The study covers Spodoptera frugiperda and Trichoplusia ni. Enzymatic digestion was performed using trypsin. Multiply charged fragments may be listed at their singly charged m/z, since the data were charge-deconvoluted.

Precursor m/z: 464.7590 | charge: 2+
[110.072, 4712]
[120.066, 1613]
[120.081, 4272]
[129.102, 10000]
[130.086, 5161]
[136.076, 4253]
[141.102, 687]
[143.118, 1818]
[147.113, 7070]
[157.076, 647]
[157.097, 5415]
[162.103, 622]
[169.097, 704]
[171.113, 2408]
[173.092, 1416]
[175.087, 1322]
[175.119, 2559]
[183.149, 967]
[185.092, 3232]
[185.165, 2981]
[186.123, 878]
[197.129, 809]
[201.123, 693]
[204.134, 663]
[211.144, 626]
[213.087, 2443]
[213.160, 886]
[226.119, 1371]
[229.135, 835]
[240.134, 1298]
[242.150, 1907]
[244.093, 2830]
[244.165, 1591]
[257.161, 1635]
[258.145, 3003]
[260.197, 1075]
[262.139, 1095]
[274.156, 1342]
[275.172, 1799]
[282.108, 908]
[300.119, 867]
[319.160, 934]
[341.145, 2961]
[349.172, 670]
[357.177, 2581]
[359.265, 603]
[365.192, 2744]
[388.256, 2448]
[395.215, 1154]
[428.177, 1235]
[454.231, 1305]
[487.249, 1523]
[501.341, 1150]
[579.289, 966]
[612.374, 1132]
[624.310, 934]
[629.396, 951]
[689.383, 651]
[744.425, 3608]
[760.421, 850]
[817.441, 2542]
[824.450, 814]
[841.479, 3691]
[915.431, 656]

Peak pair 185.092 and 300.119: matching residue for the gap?
The difference is 115.027, which corresponds to aspartate (D), residue mass 115.027.

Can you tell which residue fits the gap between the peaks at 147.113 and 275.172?
Gap: 128.059 | Match: glutamine (Q) | Residue mass: 128.059

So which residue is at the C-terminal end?
Lysine, i.e. K.

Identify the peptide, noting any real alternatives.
{"SPDQILQK": 0.99}

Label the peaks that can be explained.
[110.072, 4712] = unassigned
[120.066, 1613] = unassigned
[120.081, 4272] = unassigned
[129.102, 10000] = y(1)-H2O
[130.086, 5161] = y(1)-NH3
[136.076, 4253] = unassigned
[141.102, 687] = unassigned
[143.118, 1818] = unassigned
[147.113, 7070] = y(1)
[157.076, 647] = unassigned
[157.097, 5415] = a(2)
[162.103, 622] = unassigned
[169.097, 704] = unassigned
[171.113, 2408] = unassigned
[173.092, 1416] = unassigned
[175.087, 1322] = unassigned
[175.119, 2559] = unassigned
[183.149, 967] = unassigned
[185.092, 3232] = b(2)
[185.165, 2981] = unassigned
[186.123, 878] = unassigned
[197.129, 809] = unassigned
[201.123, 693] = unassigned
[204.134, 663] = unassigned
[211.144, 626] = unassigned
[213.087, 2443] = unassigned
[213.160, 886] = unassigned
[226.119, 1371] = unassigned
[229.135, 835] = unassigned
[240.134, 1298] = unassigned
[242.150, 1907] = unassigned
[244.093, 2830] = unassigned
[244.165, 1591] = unassigned
[257.161, 1635] = y(2)-H2O
[258.145, 3003] = y(2)-NH3
[260.197, 1075] = unassigned
[262.139, 1095] = unassigned
[274.156, 1342] = unassigned
[275.172, 1799] = y(2)
[282.108, 908] = b(3)-H2O
[300.119, 867] = b(3)
[319.160, 934] = unassigned
[341.145, 2961] = int PDQ
[349.172, 670] = unassigned
[357.177, 2581] = int DQI
[359.265, 603] = unassigned
[365.192, 2744] = unassigned
[388.256, 2448] = y(3)
[395.215, 1154] = unassigned
[428.177, 1235] = b(4)
[454.231, 1305] = int PDQI
[487.249, 1523] = unassigned
[501.341, 1150] = y(4)
[579.289, 966] = unassigned
[612.374, 1132] = y(5)-NH3
[624.310, 934] = unassigned
[629.396, 951] = y(5)
[689.383, 651] = unassigned
[744.425, 3608] = y(6)
[760.421, 850] = unassigned
[817.441, 2542] = unassigned
[824.450, 814] = y(7)-NH3
[841.479, 3691] = y(7)
[915.431, 656] = unassigned

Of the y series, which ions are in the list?
y1, y2, y3, y4, y5, y6 and y7.

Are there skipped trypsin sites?
No site was missed.

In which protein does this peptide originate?
Mediator of RNA polymerase II transcription subunit 24 (LOC118277876, A0A2H1WYQ2, Spodoptera frugiperda), residues 544 to 551 (shared; other genes: 1).